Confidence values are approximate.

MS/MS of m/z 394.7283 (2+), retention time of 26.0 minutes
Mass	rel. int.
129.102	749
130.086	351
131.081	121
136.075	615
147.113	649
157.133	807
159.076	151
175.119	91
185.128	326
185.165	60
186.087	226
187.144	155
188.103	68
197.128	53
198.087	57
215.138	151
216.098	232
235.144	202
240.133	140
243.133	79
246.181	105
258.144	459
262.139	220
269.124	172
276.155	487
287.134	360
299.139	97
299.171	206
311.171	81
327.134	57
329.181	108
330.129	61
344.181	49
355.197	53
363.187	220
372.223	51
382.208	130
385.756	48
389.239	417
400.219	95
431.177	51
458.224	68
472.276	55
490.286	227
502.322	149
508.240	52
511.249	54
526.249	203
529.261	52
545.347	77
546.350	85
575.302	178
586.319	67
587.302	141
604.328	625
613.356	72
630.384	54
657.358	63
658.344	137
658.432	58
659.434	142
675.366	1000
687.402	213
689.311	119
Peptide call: LANTLEK
How sure: confident, 99%
Next best: none
Mods: none; Formula: C34H61N9O12; Monoisotopic mass: 787.4440 Da; Error: -2.4 ppm; Backbone bonds with an ion: 6 of 6; From protein: PPIase cyclophilin-type domain-containing protein (AXG93_2884s1190, A0A176WNB5); Protein positions: 243-249; Precursor neutral mass: 787.442 Da; Order taken from the database: none
Fragment matches: {"y1-H2O": 129.102, "y1-NH3": 130.086, "y1": 147.113, "a2": 157.133, "b2": 185.128, "AN internal": 186.087, "TL-CO internal": 187.144, "NT-CO internal": 188.103, "TL-H2O internal": 197.128, "NT-H2O internal": 198.087, "TL internal": 215.138, "NT internal": 216.098, "LE internal": 243.133, "y2-H2O": 258.144, "ANT-H2O internal": 269.124, "y2": 276.155, "ANT internal": 287.134, "b3": 299.171, "y6-H2O^2+": 329.181, "TLE internal": 344.181, "a4": 372.223, "b4-H2O": 382.208, "y3": 389.239, "b4": 400.219, "NTLE internal": 458.224, "y4-H2O": 472.276, "y4": 490.286, "y5-H2O": 586.319, "y5-NH3": 587.302, "y5": 604.328, "y6-H2O": 657.358, "y6-NH3": 658.344, "y6": 675.366}

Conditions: The sample under study is from Marchantia polymorpha. Proteolysis: trypsin. These are HCD spectra acquired on Orbitrap Exploris 480.